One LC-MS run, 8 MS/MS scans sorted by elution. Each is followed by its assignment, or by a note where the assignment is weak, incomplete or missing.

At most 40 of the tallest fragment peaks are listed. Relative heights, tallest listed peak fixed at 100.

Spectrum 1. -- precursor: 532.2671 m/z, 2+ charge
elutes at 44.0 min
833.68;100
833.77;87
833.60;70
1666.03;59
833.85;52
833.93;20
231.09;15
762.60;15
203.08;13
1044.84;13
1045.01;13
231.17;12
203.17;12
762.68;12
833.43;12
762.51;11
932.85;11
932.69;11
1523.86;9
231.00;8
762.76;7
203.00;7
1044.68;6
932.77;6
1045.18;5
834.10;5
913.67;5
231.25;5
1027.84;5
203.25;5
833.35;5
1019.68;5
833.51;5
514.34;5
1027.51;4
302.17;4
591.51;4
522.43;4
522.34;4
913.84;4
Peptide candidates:
* MVAGNAEIMK (moderate, 65%)
Precursor neutral mass: 1062.520 Da
Peak labels: 591.51 y5, 762.60 y7, 833.68 y8, 932.85 y9, 231.09 b2, 302.17 b3, 203.08 a2

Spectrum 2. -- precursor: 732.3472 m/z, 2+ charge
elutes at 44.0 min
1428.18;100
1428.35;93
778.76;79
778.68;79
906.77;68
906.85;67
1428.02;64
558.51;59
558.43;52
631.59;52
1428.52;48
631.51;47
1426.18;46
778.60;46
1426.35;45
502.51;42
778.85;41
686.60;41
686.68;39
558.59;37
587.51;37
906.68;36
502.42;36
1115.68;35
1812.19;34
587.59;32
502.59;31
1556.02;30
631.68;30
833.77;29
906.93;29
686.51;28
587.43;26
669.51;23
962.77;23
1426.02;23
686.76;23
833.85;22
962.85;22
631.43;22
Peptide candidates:
* [+57.0215]-ASDNLQFEQAQR (very low, 25%)
* ASD[+57.0215]NLQFEQAQR (very low, 5%)
Too few site-determining ions to place the modification firmly.
Precursor neutral mass: 1462.680 Da
Peak labels, assuming the first: 502.51 y4, 631.59 y5, 778.76 y6, 906.77 y7, 558.51 b5, 686.60 b6, 833.77 b7, 962.77 b8, 669.51 b6-NH3

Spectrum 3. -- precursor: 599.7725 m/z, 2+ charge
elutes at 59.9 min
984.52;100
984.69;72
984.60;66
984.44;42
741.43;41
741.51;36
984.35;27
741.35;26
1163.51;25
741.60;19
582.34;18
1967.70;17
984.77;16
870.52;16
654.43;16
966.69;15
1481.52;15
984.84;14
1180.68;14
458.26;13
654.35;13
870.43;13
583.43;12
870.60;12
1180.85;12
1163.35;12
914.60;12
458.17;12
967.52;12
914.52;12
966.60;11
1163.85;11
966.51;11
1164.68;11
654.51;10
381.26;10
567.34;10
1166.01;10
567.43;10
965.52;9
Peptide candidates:
* DVNESSWFSK (high, 90%)
Mods: none
Calculated mass: 1197.5302 Da
Precursor neutral mass: 1197.530 Da
Residues whose order the peaks leave open: D1-V2, S9-K10
Peak labels: 381.26 y3, 567.34 y4, 654.43 y5, 741.43 y6, 870.52 y7, 984.52 y8, 458.26 b4, 965.52 b8, 966.60 y8-H2O

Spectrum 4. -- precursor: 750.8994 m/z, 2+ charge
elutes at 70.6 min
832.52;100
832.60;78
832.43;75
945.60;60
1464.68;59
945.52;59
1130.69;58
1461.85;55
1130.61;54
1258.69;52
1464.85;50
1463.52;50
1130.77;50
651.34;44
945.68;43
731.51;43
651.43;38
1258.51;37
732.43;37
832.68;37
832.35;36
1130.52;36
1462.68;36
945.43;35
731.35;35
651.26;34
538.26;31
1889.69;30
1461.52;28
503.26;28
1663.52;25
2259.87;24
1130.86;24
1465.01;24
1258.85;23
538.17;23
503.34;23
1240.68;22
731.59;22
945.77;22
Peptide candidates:
* ELQGQLTDLDQIK (very high, 99%)
Mods: none
Calculated mass: 1499.7831 Da
Precursor neutral mass: 1499.784 Da
Residues whose order the peaks leave open: E1-L2, G4-Q5, D8-L9, D10-K13
Peak labels: 503.26 y4, 731.51 y6, 832.52 y7, 945.60 y8, 1130.69 y10, 1258.69 y11, 1240.68 y11-H2O, 538.26 b5-H2O, 651.34 b6-H2O

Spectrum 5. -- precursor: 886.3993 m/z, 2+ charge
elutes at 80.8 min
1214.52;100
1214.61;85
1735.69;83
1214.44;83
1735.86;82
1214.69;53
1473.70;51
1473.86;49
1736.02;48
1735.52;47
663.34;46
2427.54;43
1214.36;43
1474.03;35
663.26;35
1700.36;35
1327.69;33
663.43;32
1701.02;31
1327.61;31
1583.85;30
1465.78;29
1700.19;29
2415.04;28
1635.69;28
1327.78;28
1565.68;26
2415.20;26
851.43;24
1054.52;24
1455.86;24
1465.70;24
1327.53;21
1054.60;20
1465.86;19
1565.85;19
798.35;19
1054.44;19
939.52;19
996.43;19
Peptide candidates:
* STQQIC[+57.0215]DYIQN[+0.9840]IC[+57.0215]K (low, 50%)
* STQQIC[+57.0215]DYIQ[+0.9840]NIC[+57.0215]K (low, 50%)
Too few site-determining ions to place the modification firmly.
Precursor neutral mass: 1770.784 Da
Peak labels, assuming the first: 663.34 y5, 939.52 y7, 1054.52 y8, 1214.52 y9, 1327.69 y10, 1455.86 y11, 1583.85 y12, 996.43 b8, 1465.78 b12, 1565.68 y12-H2O

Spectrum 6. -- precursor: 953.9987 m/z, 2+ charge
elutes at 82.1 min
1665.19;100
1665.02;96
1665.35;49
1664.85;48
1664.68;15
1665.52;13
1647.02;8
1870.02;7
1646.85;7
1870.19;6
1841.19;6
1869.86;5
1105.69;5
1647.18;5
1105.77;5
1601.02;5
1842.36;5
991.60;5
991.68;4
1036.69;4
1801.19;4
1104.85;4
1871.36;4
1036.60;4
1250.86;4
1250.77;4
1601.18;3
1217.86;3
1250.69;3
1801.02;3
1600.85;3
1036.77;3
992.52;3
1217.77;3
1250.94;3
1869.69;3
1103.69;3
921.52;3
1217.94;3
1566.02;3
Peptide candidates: unidentified
Precursor neutral mass: 1905.983 Da

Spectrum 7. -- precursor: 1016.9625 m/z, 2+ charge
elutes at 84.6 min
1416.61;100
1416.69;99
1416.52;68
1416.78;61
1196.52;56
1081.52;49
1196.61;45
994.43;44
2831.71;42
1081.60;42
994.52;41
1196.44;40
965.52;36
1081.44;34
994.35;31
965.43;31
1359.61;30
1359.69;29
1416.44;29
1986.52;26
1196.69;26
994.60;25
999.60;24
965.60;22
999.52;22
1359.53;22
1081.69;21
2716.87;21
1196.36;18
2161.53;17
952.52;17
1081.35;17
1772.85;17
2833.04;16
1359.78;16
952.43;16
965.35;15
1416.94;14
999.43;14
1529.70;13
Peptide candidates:
* FLQ[+0.9840]NLGYDSPFSEEETR (low, 50%)
* FLQN[+0.9840]LGYDSPFSEEETR (very low, 35%)
Too few site-determining ions to place the modification firmly.
Precursor neutral mass: 2031.910 Da
Peak labels, assuming the first: 994.43 y8, 1081.52 y9, 1196.52 y10, 1359.61 y11, 1416.61 y12, 1529.70 y13, 1772.85 y15, 952.52 b8

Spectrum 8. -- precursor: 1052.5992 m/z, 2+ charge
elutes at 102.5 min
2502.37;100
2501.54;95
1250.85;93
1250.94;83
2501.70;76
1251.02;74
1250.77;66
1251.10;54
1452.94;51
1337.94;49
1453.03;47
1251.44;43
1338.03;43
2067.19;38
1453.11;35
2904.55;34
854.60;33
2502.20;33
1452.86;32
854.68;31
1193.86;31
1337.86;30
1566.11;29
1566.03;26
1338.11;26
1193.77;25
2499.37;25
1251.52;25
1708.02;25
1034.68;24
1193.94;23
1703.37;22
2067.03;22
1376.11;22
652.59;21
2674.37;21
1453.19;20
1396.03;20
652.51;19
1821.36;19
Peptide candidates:
* GLILAAIDSPDPVIVVE[+57.0215]PTK (very low, 20%)
* GLILAAIDSPDPVIVVEPTK[+57.0215] (very low, 5%)
Too few site-determining ions to place the modification firmly.
Precursor neutral mass: 2103.184 Da
Peak labels, assuming the first: 1250.85 y11, 1337.94 y12, 1452.94 y13, 1566.11 y14, 1708.02 y16, 1821.36 y17, 652.59 b7, 854.68 b9, 1376.11 b14

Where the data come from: Organisms in this study: Mycoplasmoides genitalium G37 and Mycoplasma mycoides subsp. capri str. GM12. The study tests whether the surface protein hexosylation system, which uses hexoses cleaved from exogenous oligosaccharides, is conserved in minimal-genome mycoplasmas, including the synthetic minimal bacterium JCVI-Syn3A. Membrane-enriched proteins were digested and analysed by LC-MS/MS to find hexosylated peptides and sites. Recorded for this sample: strain: JCVI-Syn3A; material: membrane-enriched cell fraction; genotype: synthetic minimal genome; medium: SP4 medium with 3 mg/mL maltose; time: stationary phase; extract: trypsin/Lys-C digest, C18 cleanup. Proteins were digested with trypsin. The instrument in this experiment was LTQ Orbitrap Velos Pro. MS2 resolution: low (0.5 m/z tolerance).